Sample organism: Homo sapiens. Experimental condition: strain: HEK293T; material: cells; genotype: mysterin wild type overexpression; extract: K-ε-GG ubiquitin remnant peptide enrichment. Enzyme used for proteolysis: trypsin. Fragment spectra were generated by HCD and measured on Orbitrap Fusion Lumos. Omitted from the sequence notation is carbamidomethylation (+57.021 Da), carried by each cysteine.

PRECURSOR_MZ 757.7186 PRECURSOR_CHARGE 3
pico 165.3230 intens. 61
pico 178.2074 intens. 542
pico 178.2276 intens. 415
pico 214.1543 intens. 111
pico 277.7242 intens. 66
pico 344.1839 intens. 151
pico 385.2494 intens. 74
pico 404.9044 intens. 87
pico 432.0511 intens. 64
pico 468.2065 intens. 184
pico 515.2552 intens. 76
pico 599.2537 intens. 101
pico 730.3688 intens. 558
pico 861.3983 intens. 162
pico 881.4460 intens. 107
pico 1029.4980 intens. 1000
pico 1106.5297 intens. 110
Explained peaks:
214.1543,a2
468.2065,b4-17
515.2552,y9(2+)
599.2537,b5-17
730.3688,y6
861.3983,y7
881.4460,b8-18
1029.4980,y9
Best match: QIQDMLGLTK(+114.04)PAMPMQQAR
Confidence: low
Observed mass: 2270.134 Da